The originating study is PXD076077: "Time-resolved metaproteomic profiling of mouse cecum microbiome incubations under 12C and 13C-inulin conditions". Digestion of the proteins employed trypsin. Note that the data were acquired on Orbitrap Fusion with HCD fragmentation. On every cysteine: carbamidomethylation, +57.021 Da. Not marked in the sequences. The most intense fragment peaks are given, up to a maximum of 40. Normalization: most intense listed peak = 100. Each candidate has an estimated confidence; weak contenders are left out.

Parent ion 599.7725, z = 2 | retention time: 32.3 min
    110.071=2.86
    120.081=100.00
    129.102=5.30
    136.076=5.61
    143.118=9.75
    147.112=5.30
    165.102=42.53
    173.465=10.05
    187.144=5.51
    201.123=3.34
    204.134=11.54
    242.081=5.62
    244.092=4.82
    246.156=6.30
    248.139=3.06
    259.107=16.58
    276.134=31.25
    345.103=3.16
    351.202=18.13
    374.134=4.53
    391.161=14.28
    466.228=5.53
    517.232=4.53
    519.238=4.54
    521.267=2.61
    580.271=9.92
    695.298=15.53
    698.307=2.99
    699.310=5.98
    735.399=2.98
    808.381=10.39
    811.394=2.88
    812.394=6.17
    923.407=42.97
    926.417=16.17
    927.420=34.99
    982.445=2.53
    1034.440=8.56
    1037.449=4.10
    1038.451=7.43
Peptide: FQDIDNDFGK
Match confidence: very high, 99%
Alternatives: none close
Modifications: none | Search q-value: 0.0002 | Measured neutral mass: 1197.530 Da
Matched peaks: 147.112 [y1]; 204.134 [y2]; 351.202 [y3]; 466.228 [y4]; 580.271 [y5]; 695.298 [y6]; 808.381 [y7]; 923.407 [y8]; 276.134 [b2]; 391.161 [b3]; 129.102 [y1-18]; 517.232 [y9-18^2]; 259.107 [b2-17]; 374.134 [b3-17]; 248.139 [a2]; 244.092 [QD internal]; 345.103 [DND internal]; 120.081 [imm(F)]